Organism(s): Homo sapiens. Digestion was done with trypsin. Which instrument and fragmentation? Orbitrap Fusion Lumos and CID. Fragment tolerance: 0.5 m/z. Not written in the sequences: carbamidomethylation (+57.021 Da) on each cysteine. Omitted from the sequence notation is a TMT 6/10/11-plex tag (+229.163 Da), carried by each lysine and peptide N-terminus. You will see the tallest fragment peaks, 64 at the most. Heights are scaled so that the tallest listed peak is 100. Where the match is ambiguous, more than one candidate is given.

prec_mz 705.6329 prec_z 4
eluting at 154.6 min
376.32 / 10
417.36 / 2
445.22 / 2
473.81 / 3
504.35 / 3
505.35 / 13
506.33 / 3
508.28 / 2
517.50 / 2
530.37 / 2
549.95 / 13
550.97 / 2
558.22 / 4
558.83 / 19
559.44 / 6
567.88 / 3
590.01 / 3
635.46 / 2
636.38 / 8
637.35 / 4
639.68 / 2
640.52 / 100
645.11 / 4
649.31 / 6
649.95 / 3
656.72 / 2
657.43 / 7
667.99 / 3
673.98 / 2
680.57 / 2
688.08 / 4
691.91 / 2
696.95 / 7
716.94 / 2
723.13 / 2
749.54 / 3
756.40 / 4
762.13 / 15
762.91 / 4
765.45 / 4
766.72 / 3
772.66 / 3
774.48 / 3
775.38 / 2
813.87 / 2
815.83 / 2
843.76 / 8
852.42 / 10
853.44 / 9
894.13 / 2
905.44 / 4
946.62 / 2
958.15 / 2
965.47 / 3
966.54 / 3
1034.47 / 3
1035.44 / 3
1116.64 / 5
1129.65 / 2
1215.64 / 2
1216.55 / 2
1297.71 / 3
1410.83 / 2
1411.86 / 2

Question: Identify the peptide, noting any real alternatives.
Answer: ILTFLESTYIPPSYISEMEK
Conf.: 99%
Other candidates: none in contention

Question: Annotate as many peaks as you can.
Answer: 376.32 is y1 | 505.35 is y2 | 636.38 is y3 | 765.45 is y4 | 852.42 is y5 | 965.47 is y6 | 1215.64 is y8 | 762.13 is y11^2 | 843.76 is y12^2 | 894.13 is y13^2 | 946.62 is b6 | 1297.71 is b9 | 1410.83 is b10 | 1116.64 is b8-H2O | 640.52 is b9-H2O^2 | 506.33 is y2 M+1 | 637.35 is y3 M+1 | 1411.86 is b10 M+1

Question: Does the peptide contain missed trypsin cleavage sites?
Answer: No missed sites.